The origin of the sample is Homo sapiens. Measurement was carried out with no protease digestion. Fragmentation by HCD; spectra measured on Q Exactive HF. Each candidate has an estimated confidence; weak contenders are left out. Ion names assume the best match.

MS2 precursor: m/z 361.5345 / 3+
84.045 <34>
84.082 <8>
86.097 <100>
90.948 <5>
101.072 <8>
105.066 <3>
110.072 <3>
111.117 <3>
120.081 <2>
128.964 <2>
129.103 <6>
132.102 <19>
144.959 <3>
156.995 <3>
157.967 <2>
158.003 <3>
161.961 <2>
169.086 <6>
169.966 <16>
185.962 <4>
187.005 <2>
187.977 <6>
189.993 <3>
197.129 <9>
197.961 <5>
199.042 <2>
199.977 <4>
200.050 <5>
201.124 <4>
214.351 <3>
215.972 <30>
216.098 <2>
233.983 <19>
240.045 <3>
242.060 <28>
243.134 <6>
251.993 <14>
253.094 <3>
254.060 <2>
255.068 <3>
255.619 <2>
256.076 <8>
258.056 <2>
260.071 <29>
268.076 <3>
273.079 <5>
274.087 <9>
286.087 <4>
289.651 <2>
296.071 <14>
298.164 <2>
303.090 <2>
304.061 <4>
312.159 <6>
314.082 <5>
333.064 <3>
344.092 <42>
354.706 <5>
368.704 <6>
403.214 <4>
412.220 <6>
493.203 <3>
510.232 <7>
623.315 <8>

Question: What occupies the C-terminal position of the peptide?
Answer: Leucine or isoleucine, written L/I.

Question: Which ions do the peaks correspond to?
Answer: 132.102 = y1 | 510.232 = b4 | 255.619 = b4(2+) | 623.315 = b5 | 312.159 = b5(2+) | 368.704 = b6(2+) | 412.220 = b7(2+) | 243.134 = y2-NH3 | 493.203 = b4-NH3 | 403.214 = b7-H2O(2+) | 84.045 = E-H2O immonium | 84.082 = K-NH3 immonium | 86.097 = L/I immonium | 101.072 = Q immonium | 110.072 = H immonium

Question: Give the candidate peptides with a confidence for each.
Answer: KEHDILSQL
Estimated probability: 99%